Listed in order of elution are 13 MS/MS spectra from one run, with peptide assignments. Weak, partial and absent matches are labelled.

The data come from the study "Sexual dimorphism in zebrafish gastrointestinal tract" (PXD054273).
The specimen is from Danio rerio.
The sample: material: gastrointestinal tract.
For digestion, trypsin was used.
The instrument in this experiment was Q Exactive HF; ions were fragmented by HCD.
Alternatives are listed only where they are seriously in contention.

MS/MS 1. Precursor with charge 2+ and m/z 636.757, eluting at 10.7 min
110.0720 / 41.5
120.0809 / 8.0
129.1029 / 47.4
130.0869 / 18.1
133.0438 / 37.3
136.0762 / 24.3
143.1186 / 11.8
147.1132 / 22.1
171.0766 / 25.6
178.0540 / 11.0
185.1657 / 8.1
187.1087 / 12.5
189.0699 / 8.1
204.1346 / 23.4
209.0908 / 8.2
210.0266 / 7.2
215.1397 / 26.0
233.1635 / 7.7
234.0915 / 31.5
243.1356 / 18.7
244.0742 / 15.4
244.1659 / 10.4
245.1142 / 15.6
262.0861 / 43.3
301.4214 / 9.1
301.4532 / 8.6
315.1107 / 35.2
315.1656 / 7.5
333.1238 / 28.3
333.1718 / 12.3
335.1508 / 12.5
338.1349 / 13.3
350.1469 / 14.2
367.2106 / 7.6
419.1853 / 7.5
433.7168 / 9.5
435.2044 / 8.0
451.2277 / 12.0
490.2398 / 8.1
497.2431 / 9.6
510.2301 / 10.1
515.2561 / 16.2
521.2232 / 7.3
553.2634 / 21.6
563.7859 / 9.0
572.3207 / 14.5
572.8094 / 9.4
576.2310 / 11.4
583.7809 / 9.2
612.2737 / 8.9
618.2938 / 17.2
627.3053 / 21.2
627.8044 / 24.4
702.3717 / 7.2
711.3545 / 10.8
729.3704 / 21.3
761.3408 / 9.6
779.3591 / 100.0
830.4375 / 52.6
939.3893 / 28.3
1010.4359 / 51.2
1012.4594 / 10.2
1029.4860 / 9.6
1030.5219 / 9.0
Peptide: C[Carbamidomethyl]TAC[Carbamidomethyl]PEGYEGK with an M+1 precursor (very strong, 99%)
Monoisotopic mass: 1270.4958 Da
Bonds covered: 6 of 10
Protein match: Laminin subunit alpha-2 isoform X1 (lama2, A0AC58I1T2)
Residues the ladder does not order: C1-T2, P5-E6, G7-E9
Peak labels: 147.11 is y1+, 204.13 is y2+, 553.26 is y5+, 779.36 is y7+, 939.39 is y8+, 1010.44 is y9+, 262.09 is b2+, 333.12 is b3+, 129.10 is y1-H2O+, 130.09 is y1-NH3+, 187.11 is y2-NH3+, 315.17 is y3-H2O+, 244.07 is b2-H2O+, 315.11 is b3-H2O+, 133.04 is a1+, 234.09 is a2+, 576.23 is internal PEGYE, 136.08 is imm(Y)

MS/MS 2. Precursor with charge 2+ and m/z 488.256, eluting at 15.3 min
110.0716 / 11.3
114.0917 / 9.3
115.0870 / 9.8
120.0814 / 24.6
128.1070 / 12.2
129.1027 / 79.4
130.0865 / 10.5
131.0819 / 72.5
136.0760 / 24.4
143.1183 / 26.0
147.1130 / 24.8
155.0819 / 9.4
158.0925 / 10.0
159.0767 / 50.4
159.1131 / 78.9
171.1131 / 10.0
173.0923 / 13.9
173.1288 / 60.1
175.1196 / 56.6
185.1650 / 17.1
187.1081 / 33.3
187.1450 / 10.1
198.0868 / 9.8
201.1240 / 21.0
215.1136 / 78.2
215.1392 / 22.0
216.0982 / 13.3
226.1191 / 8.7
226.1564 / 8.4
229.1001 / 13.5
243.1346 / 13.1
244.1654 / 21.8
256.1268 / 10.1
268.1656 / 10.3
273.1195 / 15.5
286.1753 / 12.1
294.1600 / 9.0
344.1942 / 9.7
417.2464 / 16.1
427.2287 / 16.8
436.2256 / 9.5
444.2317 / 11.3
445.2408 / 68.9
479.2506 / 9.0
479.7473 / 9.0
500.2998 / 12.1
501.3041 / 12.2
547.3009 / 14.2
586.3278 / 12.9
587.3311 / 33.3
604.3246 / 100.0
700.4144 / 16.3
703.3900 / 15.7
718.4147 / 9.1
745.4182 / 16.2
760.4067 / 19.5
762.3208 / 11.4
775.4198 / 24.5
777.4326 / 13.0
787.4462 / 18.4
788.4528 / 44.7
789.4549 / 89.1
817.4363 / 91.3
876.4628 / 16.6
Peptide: SAGGVGC[Carbamidomethyl]IVR (very strong, 99%)
Monoisotopic mass: 974.4967 Da
Bonds covered: 6 of 9
Protein match: Actin-related protein 2/3 complex subunit 5 (arpc5b, Q7ZWH4)
Specificity: one end was not made by the enzyme
Residues the ladder does not order: S1-A2, C7-V9
Peak labels: 175.12 is y1+, 547.30 is y4+, 604.32 is y5+, 703.39 is y6+, 817.44 is y8+, 159.08 is b2+, 216.10 is b3+, 273.12 is b4+, 158.09 is y1-NH3+, 436.23 is y9-NH3++, 198.09 is b3-H2O+, 131.08 is a2+, 479.25 is precursor-H2O++, 479.75 is precursor-NH3++

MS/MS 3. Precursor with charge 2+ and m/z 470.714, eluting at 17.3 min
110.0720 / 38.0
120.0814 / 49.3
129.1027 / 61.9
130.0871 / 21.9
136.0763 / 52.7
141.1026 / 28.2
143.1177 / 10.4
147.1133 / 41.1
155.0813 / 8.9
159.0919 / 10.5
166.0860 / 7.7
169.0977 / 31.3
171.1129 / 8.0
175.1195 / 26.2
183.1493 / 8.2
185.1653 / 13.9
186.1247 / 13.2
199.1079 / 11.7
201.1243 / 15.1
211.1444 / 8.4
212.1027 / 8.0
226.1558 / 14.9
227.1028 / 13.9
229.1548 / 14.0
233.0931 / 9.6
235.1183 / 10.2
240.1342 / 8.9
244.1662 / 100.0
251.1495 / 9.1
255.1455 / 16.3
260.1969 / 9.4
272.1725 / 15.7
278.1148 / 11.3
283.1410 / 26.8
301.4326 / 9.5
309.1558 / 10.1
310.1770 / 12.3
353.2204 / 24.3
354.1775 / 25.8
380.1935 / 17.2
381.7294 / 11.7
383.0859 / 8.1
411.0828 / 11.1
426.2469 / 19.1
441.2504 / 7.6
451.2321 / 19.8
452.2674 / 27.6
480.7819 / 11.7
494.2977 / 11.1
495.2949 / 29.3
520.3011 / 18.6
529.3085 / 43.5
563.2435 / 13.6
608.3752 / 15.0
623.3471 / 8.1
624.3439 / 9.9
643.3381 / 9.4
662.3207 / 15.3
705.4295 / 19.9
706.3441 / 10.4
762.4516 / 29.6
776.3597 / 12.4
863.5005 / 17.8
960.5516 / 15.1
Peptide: YNVMC[Carbamidomethyl]PR with an M+1 precursor (moderate, 80%)
Peak labels: 175.12 is y1+, 272.17 is y2+, 563.24 is y4+, 662.32 is y5+, 776.36 is y6+, 278.11 is b2+, 255.15 is y2-NH3+, 136.08 is imm(Y)

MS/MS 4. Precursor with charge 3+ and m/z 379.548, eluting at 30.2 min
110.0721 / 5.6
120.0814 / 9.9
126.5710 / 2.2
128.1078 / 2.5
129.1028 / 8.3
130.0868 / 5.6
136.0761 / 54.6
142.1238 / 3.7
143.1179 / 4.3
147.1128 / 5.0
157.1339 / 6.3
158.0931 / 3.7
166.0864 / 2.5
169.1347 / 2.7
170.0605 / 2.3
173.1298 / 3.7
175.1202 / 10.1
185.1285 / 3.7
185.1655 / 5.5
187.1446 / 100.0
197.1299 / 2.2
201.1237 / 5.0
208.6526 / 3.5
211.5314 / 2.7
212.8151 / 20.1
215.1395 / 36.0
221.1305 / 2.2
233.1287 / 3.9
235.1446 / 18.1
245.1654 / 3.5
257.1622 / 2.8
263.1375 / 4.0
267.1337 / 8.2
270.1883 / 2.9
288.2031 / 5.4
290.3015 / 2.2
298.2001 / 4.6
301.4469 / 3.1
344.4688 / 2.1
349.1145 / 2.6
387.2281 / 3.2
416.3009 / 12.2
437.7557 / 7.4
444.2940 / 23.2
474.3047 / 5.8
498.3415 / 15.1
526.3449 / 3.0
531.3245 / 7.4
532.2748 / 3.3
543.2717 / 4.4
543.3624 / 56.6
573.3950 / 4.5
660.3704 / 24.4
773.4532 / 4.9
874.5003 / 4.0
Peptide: YVTIEDLRK (very strong, 99%)
Monoisotopic mass: 1135.6237 Da
Bonds covered: 6 of 8
Specificity: one end was not made by the enzyme
Residues the ladder does not order: Y1-V2, L7-R8
Peak labels: 147.11 is y1+, 416.30 is y3+, 208.65 is y3++, 531.32 is y4+, 660.37 is y5+, 773.45 is y6+, 387.23 is y6++, 874.50 is y7+, 437.76 is y7++, 263.14 is b2+, 129.10 is y1-H2O+, 130.09 is y1-NH3+, 257.16 is y4-H2O++, 235.14 is a2+, 136.08 is imm(Y)

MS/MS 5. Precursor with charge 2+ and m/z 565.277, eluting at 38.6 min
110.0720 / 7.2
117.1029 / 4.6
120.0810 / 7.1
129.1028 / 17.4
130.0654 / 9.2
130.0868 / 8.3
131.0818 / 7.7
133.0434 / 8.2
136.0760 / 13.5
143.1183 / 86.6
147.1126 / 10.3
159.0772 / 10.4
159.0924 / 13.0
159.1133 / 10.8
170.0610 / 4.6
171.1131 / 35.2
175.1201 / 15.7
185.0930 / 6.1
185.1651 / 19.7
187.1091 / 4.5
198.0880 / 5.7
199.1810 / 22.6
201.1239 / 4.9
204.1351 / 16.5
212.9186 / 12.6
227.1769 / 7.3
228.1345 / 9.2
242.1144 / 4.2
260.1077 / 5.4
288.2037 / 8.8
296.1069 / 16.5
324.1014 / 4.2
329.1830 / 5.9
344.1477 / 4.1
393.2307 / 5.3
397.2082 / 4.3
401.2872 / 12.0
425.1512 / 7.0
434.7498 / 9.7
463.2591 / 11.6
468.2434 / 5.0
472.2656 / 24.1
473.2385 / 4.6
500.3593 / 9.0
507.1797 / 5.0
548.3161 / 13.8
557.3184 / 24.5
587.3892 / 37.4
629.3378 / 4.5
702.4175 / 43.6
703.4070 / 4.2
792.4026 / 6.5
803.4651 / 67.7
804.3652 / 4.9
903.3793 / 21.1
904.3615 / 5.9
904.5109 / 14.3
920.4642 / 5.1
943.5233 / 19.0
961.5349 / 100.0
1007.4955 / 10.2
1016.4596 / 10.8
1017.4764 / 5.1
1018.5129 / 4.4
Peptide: ILDDLM[Dioxidation]YSK (weak, 40%)
Peak labels: 147.11 is y1+, 397.21 is y3+, 903.38 is y7+, 1016.46 is y8+, 227.18 is b2+, 129.10 is y1-H2O+, 130.09 is y1-NH3+, 199.18 is a2+, 136.08 is imm(Y)

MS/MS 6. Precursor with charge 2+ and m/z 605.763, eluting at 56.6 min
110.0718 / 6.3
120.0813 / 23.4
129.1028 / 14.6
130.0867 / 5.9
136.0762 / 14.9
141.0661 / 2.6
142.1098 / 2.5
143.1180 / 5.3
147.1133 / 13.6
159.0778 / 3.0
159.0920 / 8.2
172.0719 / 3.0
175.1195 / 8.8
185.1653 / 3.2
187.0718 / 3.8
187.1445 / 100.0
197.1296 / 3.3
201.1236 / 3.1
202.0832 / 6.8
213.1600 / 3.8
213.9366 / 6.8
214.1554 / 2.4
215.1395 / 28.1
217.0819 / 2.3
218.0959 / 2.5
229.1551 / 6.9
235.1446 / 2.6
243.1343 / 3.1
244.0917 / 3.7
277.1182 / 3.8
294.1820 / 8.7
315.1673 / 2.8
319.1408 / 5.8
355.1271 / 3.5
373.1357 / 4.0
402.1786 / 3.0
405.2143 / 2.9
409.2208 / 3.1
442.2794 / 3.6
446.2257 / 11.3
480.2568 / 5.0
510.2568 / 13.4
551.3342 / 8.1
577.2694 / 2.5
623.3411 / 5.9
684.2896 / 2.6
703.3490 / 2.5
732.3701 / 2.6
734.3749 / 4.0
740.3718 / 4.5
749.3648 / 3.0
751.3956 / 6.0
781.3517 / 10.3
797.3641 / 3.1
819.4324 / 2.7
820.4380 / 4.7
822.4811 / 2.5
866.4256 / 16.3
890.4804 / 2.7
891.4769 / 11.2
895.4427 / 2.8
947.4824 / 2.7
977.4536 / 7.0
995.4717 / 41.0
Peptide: GEGWGFMPSDK (moderate, 80%)
Peak labels: 147.11 is y1+, 446.23 is y4+, 577.27 is y5+, 781.35 is y7+, 187.07 is b2+, 244.09 is b3+, 129.10 is y1-H2O+, 130.09 is y1-NH3+, 159.08 is a2+, 120.08 is imm(F), 159.09 is imm(W)

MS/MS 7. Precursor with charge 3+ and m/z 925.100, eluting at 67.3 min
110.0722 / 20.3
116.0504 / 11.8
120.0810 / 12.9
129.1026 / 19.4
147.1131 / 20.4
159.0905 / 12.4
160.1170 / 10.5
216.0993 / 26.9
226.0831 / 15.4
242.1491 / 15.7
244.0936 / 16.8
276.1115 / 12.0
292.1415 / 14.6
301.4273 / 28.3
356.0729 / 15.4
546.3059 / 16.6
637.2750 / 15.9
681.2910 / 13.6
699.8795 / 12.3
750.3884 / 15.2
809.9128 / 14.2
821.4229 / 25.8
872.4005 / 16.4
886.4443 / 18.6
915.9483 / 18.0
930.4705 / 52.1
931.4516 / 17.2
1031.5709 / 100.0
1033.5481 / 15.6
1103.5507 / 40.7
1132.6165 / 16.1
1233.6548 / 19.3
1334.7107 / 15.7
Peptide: NEPNNHAGPC[Carbamidomethyl]VTM[Oxidation]TTTPLAGFWVNK with an M+1 precursor (weak, 60%) or NEP[Oxidation]NNHAGPC[Carbamidomethyl]VTMTTTPLAGFWVNK with an M+1 precursor (very weak, 10%) or NEPNNHAGP[Oxidation]C[Carbamidomethyl]VTMTTTPLAGFWVNK with an M+1 precursor (very weak, 10%)
Protein match: C-type mannose receptor 2 isoform X1 (LOC100537272, A0AC58IBQ2)
Peak labels (best match): 147.11 is y1+, 546.31 is y4+, 750.39 is y6+, 821.42 is y7+, 1031.57 is y9+, 1132.62 is y10+, 1233.65 is y11+, 1334.71 is y12+, 244.09 is b2+, 129.10 is y1-H2O+, 226.08 is b2-H2O+, 637.28 is b12-H2O++, 216.10 is a2+, 242.15 is internal LAG, 110.07 is imm(H), 120.08 is imm(F), 159.09 is imm(W)

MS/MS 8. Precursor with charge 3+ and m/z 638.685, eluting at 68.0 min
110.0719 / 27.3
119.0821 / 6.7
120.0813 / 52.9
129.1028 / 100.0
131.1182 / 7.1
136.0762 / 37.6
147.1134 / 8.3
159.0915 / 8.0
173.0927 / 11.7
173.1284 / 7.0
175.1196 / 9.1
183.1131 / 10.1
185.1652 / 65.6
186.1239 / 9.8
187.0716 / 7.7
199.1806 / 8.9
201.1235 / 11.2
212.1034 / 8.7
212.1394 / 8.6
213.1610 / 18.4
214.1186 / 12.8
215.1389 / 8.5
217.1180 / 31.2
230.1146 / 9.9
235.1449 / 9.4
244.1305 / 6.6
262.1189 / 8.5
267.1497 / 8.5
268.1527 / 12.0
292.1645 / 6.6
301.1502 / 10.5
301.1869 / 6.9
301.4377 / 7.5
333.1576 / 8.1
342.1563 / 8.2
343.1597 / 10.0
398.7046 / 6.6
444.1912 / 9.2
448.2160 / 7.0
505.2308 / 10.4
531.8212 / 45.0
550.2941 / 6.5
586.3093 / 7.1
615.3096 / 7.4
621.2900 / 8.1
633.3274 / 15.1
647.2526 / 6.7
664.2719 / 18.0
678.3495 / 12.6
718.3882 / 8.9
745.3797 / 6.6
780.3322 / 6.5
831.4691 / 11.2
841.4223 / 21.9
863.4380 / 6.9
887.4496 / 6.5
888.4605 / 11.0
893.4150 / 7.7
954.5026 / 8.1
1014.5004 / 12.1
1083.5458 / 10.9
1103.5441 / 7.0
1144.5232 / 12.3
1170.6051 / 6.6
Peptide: LLHGEQYLELYKPLPT (moderate, 75%)
Peak labels: 217.12 is y2+, 550.29 is b5+, 678.35 is b6+, 841.42 is b7+, 954.50 is b8+, 1083.55 is b9+, 199.18 is a2+, 110.07 is imm(H), 136.08 is imm(Y)

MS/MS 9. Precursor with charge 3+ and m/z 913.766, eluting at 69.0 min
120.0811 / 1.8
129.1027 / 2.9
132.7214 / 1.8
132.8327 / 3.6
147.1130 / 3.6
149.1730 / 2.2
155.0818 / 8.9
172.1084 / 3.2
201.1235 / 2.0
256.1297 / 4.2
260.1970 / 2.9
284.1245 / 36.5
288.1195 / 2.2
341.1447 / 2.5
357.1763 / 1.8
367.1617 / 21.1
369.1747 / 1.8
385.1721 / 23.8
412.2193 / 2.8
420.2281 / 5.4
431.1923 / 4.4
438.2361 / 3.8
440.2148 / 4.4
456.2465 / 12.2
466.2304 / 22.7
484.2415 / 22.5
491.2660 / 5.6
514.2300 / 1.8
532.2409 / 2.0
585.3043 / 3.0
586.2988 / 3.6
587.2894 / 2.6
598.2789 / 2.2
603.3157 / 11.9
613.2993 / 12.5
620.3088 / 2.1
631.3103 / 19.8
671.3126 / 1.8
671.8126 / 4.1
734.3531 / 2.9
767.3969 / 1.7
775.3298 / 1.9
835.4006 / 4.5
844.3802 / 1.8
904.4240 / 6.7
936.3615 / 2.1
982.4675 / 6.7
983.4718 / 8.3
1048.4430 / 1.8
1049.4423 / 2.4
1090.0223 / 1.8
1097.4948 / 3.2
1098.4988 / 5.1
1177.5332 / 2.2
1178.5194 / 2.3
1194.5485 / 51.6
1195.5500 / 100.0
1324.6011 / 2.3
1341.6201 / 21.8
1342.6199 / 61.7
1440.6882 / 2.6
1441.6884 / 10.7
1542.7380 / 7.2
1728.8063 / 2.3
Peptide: DESTKVDEAQAVQDAKDIYEAGEAR with an M+1 precursor (weak, 55%)
Peak labels: 982.47 is y18++

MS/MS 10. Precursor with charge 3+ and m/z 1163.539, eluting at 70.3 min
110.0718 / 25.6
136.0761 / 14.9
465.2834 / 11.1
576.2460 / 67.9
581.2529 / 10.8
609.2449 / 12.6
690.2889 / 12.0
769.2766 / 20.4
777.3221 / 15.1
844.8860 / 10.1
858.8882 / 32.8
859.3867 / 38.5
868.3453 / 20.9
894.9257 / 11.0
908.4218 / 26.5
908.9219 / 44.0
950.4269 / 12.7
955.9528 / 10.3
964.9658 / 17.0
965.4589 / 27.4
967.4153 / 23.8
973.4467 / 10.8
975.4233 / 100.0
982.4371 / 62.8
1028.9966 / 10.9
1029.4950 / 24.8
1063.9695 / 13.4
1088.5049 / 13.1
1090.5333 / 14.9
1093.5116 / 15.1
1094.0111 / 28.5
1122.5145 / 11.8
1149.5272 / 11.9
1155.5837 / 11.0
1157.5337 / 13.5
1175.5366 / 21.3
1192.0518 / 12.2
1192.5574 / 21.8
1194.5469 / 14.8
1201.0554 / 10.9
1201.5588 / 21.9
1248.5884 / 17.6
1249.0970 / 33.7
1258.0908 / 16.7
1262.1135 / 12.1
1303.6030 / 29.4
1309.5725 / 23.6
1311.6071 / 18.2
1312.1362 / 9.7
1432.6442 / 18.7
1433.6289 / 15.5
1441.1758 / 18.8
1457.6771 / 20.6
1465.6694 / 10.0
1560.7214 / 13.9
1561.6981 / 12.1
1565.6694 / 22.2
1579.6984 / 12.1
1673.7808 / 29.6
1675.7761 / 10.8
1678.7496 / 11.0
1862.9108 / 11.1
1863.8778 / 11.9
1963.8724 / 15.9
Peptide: C[Carbamidomethyl]VQ[Ammonia-loss]THC[Carbamidomethyl]VVNIDGVNHVLQEGASLPTSNPGC[Carbamidomethyl]DK (moderate, 70%)
Peak labels: 576.25 is y5+, 690.29 is y6+, 777.32 is y7+, 975.42 is y9+, 1088.50 is y10+, 1175.54 is y11+, 1303.60 is y13+, 1432.64 is y14+, 1560.72 is y15+, 1673.78 is y16+, 1090.53 is y21++, 609.24 is b5+, 769.28 is b6+, 868.35 is b7+, 967.42 is b8+, 1194.55 is b10+, 1309.57 is b11+, 1465.67 is b13+, 1579.70 is b14+, 858.89 is b15++, 908.42 is b16++, 964.97 is b17++, 1029.00 is b18++, 1093.51 is b19++, 1157.53 is b21++, 1201.06 is b22++, 1561.70 is b14-H2O+, 955.95 is b17-H2O++, 1192.05 is b22-H2O++, 1192.56 is b22-NH3++, 1248.59 is b23-H2O++, 1249.10 is b23-NH3++, 581.25 is a5+, 110.07 is imm(H), 859.39 is b15++ 13C, 908.92 is b16++ 13C, 965.46 is b17++ 13C, 1029.50 is b18++ 13C, 1094.01 is b19++ 13C, 1201.56 is b22++ 13C

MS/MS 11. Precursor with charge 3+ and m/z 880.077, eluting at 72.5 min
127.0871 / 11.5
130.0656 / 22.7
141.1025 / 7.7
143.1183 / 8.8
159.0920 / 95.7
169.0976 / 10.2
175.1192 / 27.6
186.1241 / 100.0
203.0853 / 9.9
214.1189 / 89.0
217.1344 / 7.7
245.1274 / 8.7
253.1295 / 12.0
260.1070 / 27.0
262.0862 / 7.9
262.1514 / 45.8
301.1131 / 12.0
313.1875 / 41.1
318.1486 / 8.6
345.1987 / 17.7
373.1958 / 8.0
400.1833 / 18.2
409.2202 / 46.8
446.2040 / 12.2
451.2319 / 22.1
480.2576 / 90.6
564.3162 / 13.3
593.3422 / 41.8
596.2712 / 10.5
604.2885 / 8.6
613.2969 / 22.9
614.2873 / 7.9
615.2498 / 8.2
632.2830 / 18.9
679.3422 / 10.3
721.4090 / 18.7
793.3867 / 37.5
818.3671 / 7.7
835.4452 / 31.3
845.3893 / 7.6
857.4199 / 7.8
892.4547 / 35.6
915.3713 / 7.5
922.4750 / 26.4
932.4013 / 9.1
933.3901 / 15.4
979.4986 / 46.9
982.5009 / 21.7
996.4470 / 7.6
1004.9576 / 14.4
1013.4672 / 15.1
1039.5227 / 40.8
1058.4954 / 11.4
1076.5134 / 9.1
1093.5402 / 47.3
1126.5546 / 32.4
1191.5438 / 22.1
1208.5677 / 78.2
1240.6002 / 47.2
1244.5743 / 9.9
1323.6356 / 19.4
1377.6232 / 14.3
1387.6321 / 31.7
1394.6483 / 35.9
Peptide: NVVN[Deamidated]GQPFSNWWDNGSNQIAFSR (strong, 95%)
Monoisotopic mass: 2637.1997 Da
Bonds covered: 16 of 22
Protein match: Alpha-amylase (amy2a, Q6P5J0)
Residues the ladder does not order: N1-V2, N4-Q6, P7-F8, S9-N10, N17-Q18
Peak labels: 175.12 is y1+, 262.15 is y2+, 409.22 is y3+, 480.26 is y4+, 593.34 is y5+, 835.45 is y7+, 922.48 is y8+, 979.50 is y9+, 1093.54 is y10+, 1208.57 is y11+, 1394.65 is y12+, 1013.47 is y17++, 214.12 is b2+, 313.19 is b3+, 613.30 is b6+, 857.42 is b8+, 1058.50 is b10+, 1244.57 is b11+, 245.13 is y2-NH3+, 1076.51 is y10-NH3+, 1191.54 is y11-NH3+, 1377.62 is y12-NH3+, 1004.96 is y17-NH3++, 596.27 is b6-NH3+, 186.12 is a2+, 301.11 is internal N[Deamidated]GQ, 400.18 is internal VN[Deamidated]GQ, 446.20 is internal PFSN, 632.28 is internal PFSNW, 818.37 is internal PFSNWW, 159.09 is imm(W)

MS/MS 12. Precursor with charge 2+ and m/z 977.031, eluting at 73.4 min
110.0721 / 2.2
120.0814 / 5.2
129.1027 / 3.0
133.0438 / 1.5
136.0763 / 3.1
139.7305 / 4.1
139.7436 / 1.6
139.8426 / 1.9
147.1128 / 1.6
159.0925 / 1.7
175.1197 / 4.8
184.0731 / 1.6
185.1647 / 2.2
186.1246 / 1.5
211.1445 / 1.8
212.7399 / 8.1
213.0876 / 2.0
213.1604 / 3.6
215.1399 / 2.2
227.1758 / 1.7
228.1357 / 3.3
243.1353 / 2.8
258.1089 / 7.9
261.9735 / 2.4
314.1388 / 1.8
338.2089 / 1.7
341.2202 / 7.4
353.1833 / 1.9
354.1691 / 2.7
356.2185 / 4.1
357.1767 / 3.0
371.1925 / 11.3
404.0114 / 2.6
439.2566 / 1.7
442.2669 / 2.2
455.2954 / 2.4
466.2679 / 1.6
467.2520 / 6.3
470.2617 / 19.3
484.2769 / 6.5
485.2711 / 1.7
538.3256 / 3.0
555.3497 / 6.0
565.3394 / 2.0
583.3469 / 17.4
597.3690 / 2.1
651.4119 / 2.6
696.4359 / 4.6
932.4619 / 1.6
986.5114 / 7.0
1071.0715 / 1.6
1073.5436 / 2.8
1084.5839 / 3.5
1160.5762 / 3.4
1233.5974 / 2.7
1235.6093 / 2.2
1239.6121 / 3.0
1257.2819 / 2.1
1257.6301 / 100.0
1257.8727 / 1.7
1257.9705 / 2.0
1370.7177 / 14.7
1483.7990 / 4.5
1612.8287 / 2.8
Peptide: LVQELIPSSPGLSFYFR (very strong, 99%)
Monoisotopic mass: 1952.0407 Da
Bonds covered: 9 of 16
Protein match: Beta-mannosidase (manba, Q7ZVY7)
Specificity: one end was not made by the enzyme
Residues the ladder does not order: L1-V2, P10-F16
Peak labels: 175.12 is y1+, 986.51 is y8+, 1073.54 is y9+, 1160.58 is y10+, 1257.63 is y11+, 1370.72 is y12+, 1483.80 is y13+, 1612.83 is y14+, 213.16 is b2+, 341.22 is b3+, 470.26 is b4+, 583.35 is b5+, 696.44 is b6+, 1239.61 is y11-H2O+, 565.34 is b5-H2O+, 185.16 is a2+, 442.27 is a4+, 555.35 is a5+, 211.14 is internal IP, 215.14 is internal EL-CO, 227.18 is internal LI, 228.14 is internal VQ, 243.14 is internal EL, 258.11 is internal QE, 338.21 is internal ELI-H2O, 353.18 is internal QEL-H2O, 356.22 is internal ELI, 357.18 is internal VQE, 371.19 is internal QEL, 484.28 is internal QELI, 120.08 is imm(F), 136.08 is imm(Y)

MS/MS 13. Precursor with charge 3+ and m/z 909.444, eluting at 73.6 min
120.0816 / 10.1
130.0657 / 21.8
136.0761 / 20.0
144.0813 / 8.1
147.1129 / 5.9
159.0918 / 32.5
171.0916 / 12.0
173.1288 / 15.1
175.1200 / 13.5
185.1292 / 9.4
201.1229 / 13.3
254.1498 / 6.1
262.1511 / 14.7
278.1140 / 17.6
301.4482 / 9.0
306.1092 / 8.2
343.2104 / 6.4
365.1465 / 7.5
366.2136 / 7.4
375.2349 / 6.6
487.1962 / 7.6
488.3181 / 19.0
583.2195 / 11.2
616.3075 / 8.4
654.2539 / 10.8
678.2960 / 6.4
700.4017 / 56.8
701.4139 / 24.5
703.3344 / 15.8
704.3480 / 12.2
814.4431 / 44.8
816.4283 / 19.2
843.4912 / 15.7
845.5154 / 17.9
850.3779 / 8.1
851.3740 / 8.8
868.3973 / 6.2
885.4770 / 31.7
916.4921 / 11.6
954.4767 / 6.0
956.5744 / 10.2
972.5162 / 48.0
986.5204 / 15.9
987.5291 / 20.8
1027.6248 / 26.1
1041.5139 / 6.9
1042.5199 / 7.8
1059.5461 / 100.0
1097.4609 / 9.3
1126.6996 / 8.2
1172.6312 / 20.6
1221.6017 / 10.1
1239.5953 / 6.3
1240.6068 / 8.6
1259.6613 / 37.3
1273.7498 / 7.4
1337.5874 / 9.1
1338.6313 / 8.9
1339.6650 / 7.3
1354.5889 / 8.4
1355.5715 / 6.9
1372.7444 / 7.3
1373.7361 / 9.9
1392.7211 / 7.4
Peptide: YNSW[Dioxidation]ATINDWAISISSANPDLISR (strong, 90%)
Monoisotopic mass: 2725.2984 Da
Bonds covered: 19 of 23
Protein match: Carboxypeptidase B (cpb1, F1QJN9)
Residues the ladder does not order: Y1-N2, N8-D9, W10-A11, P19-D20
Peak labels: 175.12 is y1+, 262.15 is y2+, 375.23 is y3+, 488.32 is y4+, 700.40 is y6+, 814.44 is y7+, 885.48 is y8+, 972.52 is y9+, 1059.55 is y10+, 1172.63 is y11+, 1259.66 is y12+, 1372.74 is y13+, 986.52 is y18++, 278.11 is b2+, 365.15 is b3+, 583.22 is b4+, 654.25 is b5+, 868.40 is b7+, 1097.46 is b9+, 1354.59 is b11+, 1042.52 is y10-NH3+, 850.38 is b7-H2O+, 173.13 is internal IS-CO, 185.13 is internal AI, 201.12 is internal IS, 306.11 is internal SW[Dioxidation], 487.20 is internal NDWA, 136.08 is imm(Y), 159.09 is imm(W), 851.37 is b7-H2O+ 13C, 1373.74 is y13+ 13C